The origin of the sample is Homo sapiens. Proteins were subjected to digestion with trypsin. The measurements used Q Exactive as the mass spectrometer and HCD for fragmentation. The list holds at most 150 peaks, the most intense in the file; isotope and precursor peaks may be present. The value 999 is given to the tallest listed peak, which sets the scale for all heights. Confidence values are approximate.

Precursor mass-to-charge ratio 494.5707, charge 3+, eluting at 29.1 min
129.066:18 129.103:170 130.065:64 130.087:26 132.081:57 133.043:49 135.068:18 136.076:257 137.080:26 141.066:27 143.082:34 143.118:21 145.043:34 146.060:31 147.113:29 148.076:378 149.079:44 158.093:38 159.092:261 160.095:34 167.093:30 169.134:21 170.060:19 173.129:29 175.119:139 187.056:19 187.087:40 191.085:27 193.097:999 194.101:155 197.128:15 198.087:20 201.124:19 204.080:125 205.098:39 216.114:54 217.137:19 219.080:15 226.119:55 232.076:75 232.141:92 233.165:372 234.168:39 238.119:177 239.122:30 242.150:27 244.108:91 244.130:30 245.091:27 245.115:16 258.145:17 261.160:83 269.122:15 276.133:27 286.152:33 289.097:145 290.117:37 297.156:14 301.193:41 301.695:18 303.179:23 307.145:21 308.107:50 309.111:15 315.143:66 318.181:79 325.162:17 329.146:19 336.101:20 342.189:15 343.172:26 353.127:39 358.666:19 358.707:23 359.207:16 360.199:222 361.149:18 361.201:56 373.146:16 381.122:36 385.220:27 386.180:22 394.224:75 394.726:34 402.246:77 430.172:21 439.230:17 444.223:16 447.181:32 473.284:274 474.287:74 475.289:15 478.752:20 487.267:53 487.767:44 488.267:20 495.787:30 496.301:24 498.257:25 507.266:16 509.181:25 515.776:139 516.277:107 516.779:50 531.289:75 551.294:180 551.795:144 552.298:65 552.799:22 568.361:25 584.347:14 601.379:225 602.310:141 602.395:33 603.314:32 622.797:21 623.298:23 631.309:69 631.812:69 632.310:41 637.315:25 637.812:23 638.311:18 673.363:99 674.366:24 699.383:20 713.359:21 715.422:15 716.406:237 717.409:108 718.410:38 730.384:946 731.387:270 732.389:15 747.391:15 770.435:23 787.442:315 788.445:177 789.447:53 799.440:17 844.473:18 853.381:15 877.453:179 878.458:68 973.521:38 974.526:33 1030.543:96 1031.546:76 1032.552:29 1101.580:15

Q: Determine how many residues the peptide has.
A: 12 residues long.

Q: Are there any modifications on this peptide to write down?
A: Yes. Modification list: carbamidomethylation on the N-terminus and carbamidomethylation on C2.

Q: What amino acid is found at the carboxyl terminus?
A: R, arginine.

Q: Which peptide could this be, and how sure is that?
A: (cam)-YC(cam)AGWADKIQGR (confidence 0.90)

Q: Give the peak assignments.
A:
y1+	175.119
y2+	232.141
y3+	360.199
y4+	473.284
y5+	601.379
y5++	301.193
y6+	716.406
y6++	358.707
y7+	787.442
y7++	394.224
y8+	973.521
y8++	487.267
y9+	1030.543
y9++	515.776
y10+	1101.580
y10++	551.294
y11++	631.309
b2+	381.122
b4+	509.181
y1-NH3+	158.093
y3-H2O+	342.189
y3-NH3+	343.172
y5-NH3+	584.347
y6-NH3+	699.383
y7-H2O++	385.220
y8-NH3++	478.752
y9-NH3++	507.266
y11-NH3++	622.797
a1+	193.097
a2+	353.127
internal-AG	129.066
internal-C(cam)A-CO	204.080
internal-GW-CO	216.114
internal-C(cam)A	232.076
internal-IQ	242.150
internal-GW	244.108
internal-DK	244.130
internal-C(cam)AG	289.097
internal-AGW	315.143
internal-AGWA	386.180
internal-GWAD	430.172
immonium C(cam)	133.043
immonium Y	136.076
immonium W	159.092
immonium Y 13C	137.080
immonium W 13C	160.095
a1+ 13C	194.101
y5++ 13C	301.695
y6++ 13C	359.207
y3+ 13C	361.201
y7++ 13C	394.726
y4+ 13C	474.287
y4+ 13C2	475.289
y8++ 13C	487.767
y8++ 13C2	488.267
y9++ 13C	516.277
y9++ 13C2	516.779
y10++ 13C	551.795
y10++ 13C2	552.298
y10++ 13C3	552.799
y11-NH3++ 13C	623.298
y11++ 13C	631.812
y11++ 13C2	632.310
y6+ 13C	717.409
y6+ 13C2	718.410
y7+ 13C	788.445
y7+ 13C2	789.447
y8+ 13C	974.526
y9+ 13C	1031.546
y9+ 13C2	1032.552